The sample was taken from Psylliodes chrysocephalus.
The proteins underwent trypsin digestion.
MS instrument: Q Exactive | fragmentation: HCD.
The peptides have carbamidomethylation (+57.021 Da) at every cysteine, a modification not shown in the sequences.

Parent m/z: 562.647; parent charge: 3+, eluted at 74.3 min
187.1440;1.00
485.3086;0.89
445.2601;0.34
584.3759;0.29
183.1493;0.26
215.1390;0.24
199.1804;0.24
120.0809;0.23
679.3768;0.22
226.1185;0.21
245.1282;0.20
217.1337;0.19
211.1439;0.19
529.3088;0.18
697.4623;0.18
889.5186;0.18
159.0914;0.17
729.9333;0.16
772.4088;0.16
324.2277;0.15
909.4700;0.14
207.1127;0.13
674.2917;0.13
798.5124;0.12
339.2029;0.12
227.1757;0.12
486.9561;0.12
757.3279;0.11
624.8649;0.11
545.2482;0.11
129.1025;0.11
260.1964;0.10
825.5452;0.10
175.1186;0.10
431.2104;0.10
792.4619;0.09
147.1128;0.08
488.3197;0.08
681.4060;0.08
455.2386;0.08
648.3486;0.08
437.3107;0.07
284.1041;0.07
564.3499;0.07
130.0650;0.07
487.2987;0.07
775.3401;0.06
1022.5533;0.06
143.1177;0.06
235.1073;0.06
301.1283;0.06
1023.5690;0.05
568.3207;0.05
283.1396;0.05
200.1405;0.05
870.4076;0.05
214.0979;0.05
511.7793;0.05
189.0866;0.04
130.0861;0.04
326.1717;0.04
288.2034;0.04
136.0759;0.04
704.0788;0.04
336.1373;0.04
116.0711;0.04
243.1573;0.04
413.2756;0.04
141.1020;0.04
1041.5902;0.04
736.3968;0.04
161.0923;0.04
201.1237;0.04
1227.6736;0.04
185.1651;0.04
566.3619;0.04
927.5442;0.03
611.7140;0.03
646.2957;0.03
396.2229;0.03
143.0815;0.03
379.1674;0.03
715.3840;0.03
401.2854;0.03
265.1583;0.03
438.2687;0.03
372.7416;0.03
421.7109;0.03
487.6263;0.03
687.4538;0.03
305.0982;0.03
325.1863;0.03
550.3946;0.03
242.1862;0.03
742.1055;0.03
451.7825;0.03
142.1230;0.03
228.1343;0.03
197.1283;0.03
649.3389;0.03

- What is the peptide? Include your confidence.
  TLPFWNETIVPQIK, probability 0.99

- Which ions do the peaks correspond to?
  187.1440 is a2; 485.3086 is y4; 584.3759 is y5; 215.1390 is b2; 120.0809 is F immonium; 697.4623 is y6; 159.0914 is W immonium; 674.2917 is internal PFWNE; 798.5124 is y7; 339.2029 is internal PQI; 545.2482 is internal PFWN; 129.1025 is y1-H2O; 260.1964 is y2; 431.2104 is internal PFW; 147.1128 is y1; 775.3401 is internal PFWNET; 870.4076 is b7-H2O; 130.0861 is y1-NH3; 243.1573 is y4²⁺; 1041.5902 is y9; 736.3968 is y12²⁺; 1227.6736 is y10; 927.5442 is y8; 438.2687 is internal IVPQ; 325.1863 is internal VPQ; 242.1862 is y2-H2O; 197.1283 is b2-H2O